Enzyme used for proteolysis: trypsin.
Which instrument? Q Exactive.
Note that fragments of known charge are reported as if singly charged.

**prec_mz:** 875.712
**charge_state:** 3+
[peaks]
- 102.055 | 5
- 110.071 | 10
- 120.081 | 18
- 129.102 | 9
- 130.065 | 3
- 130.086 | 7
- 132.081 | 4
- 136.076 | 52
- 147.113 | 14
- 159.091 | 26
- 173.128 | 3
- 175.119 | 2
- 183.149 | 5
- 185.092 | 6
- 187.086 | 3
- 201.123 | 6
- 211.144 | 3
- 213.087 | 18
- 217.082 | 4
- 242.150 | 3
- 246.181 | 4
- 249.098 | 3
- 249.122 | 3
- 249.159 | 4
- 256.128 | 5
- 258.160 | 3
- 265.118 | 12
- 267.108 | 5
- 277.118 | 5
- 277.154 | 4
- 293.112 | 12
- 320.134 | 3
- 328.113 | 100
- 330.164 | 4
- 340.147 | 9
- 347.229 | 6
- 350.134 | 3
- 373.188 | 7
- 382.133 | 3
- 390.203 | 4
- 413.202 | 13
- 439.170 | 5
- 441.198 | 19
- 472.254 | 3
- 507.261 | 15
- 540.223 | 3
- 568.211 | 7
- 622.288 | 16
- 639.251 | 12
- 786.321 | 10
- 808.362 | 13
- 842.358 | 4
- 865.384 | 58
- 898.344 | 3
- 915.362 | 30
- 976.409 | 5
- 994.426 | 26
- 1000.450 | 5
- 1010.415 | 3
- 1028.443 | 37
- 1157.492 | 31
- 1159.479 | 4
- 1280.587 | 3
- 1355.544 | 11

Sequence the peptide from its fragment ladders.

The precursor, m/z 875.712 with charge state 3+, has neutral mass 2624.114 Da.

Beginning at water plus a proton (19.018), read the y ions from the C-terminus:
y1 147.113: +128.095 = K
y2 246.181: +99.068 = V
y3 347.229: +101.048 = T
y4 507.261: +160.032 = C(+57.02)
y5 622.288: +115.027 = D
y6 808.362: +186.074 = W
y7 865.384: +57.022 = G
y8 994.426: +129.042 = E
y9 1157.492: +163.066 = Y
Intact peptide (MH+) less the final y ion: 1467.63 = a gap (residues unknown)

In the b series, reading runs from the N-terminus and begins at a proton (1.007):
b 439.170: +438.163 = a gap (residues unknown)
b 568.211: +129.041 = E
b 639.251: +71.040 = A
b 786.321: +147.070 = F
b 915.362: +129.041 = E
b 1028.443: +113.081 = L/I
b 1355.544: +327.101 = a gap (residues unknown)

Across the two ladders, b 1355.544 to the complement of y 1157.492: 113.09 = L/I

Sequence with mass gaps: <gap 438.163>EAFEL<gap 327.101>LYEGWDC[+57.0215]TVK. Read L as L or I.

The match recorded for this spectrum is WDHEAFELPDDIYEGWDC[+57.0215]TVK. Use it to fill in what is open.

438.163: WDH, 438.165 by calculation
327.101: PDD, 327.107 by calculation
Whole peptide: calculated 2624.117 Da, measured 2624.114.

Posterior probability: 0.99
Assigned peaks: imm E 102.055; imm H 110.071; imm F 120.081; y1-H2O 129.102; y1-NH3 130.086; imm Y 136.076; y1 147.113; imm W 159.091; internal-TV-CO 173.128; internal-LP-CO 183.149; internal-PD-CO 185.092; internal-TV 201.123; internal-LP 211.144; internal-PD 213.087; y2 246.181; internal-HE-H2O 249.098; internal-FE-CO 249.122; internal-IY-CO 249.159; internal-YE-CO 265.118; internal-HE 267.108; internal-FE 277.118; internal-IY 277.154; internal-YE 293.112; b5++ 320.134; internal-PDD 328.113; y3 347.229; internal-YEG 350.134; internal-DHE 382.133; internal-FEL 390.203; b3 439.170; internal-LPDD 441.198; y4 507.261; a4 540.223; b4 568.211; y5 622.288; b5 639.251; b6 786.321; y6 808.362; y7 865.384; b7 915.362; y8-H2O 976.409; y8 994.426; a8 1000.450; b8 1028.443; y9 1157.492; b11 1355.544